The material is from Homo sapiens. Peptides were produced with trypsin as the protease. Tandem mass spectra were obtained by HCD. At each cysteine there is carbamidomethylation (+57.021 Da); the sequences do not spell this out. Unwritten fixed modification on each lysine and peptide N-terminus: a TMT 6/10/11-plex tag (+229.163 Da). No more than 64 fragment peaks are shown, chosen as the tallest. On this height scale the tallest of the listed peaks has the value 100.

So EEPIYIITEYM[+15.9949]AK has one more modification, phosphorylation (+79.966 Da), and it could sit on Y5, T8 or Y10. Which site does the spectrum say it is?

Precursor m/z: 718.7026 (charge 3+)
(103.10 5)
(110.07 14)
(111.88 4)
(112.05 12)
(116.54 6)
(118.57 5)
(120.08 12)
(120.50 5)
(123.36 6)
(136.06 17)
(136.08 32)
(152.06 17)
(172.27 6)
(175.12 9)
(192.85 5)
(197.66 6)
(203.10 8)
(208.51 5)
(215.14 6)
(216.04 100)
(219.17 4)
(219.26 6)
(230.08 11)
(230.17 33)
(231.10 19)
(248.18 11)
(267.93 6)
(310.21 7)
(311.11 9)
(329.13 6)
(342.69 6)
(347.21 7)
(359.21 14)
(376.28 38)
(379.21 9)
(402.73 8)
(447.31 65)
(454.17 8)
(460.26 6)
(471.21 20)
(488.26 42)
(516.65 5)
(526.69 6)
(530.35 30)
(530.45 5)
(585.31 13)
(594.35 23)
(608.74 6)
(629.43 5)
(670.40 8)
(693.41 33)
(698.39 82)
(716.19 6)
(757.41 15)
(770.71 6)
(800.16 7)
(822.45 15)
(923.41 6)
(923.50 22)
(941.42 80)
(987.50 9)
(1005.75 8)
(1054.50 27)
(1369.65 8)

Looking at b5 at 941.42, y6 at 987.50 and b6 at 1054.50, the match is with Y5, not with T8. Looking at y4 at 757.41, b5 at 941.42 and b6 at 1054.50, the match is with Y5, not with Y10. Modified at Y5: EEPIY[+79.9663]IITEYM[+15.9949]AK.

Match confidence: 99%
Fragment matches: 376.28 y1 | 447.31 y2 | 594.35 y3 | 757.41 y4 | 379.21 y4^2+ | 987.50 y6 | 359.21 b1 | 488.26 b2 | 585.31 b3 | 698.39 b4 | 941.42 b5 | 1054.50 b6 | 530.35 y3-CH4SO | 693.41 y4-CH4SO | 347.21 y4-CH4SO^2+ | 822.45 y5-CH4SO | 923.50 y6-CH4SO | 923.41 b5-H2O | 460.26 a2 | 670.40 a4 | 203.10 int(TE-CO) | 215.14 int(IT) | 231.10 int(TE) | 311.11 int(YM[+15.9949]) | 454.17 int(PIY[+79.9663]) | 136.08 imm. Y | 216.04 imm. Y(ph) | 230.17 intact tag